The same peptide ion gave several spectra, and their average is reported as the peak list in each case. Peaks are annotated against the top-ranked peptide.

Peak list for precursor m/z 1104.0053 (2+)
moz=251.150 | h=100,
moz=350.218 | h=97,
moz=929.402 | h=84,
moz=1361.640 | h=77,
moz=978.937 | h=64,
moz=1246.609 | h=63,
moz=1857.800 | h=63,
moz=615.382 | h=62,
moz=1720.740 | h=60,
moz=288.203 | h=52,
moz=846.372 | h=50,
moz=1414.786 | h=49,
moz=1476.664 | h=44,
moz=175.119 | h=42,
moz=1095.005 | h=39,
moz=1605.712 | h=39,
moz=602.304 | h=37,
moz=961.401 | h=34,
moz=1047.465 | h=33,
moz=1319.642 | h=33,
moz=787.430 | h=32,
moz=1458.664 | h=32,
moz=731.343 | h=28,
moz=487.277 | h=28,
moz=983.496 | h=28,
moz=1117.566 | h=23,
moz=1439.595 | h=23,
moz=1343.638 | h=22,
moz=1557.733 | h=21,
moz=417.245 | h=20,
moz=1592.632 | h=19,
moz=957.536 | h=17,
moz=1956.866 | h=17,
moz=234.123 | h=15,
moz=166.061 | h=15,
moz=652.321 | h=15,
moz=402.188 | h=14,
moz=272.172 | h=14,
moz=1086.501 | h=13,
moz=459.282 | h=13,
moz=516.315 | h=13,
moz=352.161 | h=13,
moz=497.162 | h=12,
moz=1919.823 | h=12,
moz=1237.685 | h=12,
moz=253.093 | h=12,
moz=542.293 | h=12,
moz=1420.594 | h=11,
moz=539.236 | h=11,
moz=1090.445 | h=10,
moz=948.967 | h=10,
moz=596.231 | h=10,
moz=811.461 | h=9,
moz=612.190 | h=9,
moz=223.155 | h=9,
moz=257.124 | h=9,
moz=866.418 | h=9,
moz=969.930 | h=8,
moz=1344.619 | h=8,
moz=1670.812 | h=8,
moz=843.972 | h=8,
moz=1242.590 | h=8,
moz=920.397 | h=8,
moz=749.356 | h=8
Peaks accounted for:
175.119  y1
288.203  y2
417.245  y3
516.315  y4
615.382  y5
787.430  y7
957.536  y9
1117.566  y10
1246.609  y11
1361.640  y12
1476.664  y13
1605.712  y14
1720.740  y15
1857.800  y16
929.402  y16++
1956.866  y17
978.937  y17++
1047.465  y18++
251.150  b2
350.218  b3
487.277  b4
602.304  b5
731.343  b6
846.372  b7
961.401  b8
1090.445  b9
1420.594  b12
1592.632  b14
1919.823  b17
1343.638  y12-H2O
1344.619  y12-NH3
1458.664  y13-H2O
920.397  y16-H2O++
969.930  y17-H2O++
223.155  a2
459.282  a4
1095.005  precursor-H2O++
253.093  int HD
352.161  int VHD
497.162  int HDEN[Deamidated]
Leading candidate: LHVHDEN[Deamidated]N[Deamidated]EC[Carbamidomethyl]GIGDVVEIR, probability 99%
Calculated mass: 2205.9961 Da; Cleavages seen: 16 of 18; Protein match: Small ribosomal subunit protein uS17 (rpsQ, P0AG63); Residues: 44-62

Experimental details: Derived from Escherichia coli. The experiment used HCD for fragmentation.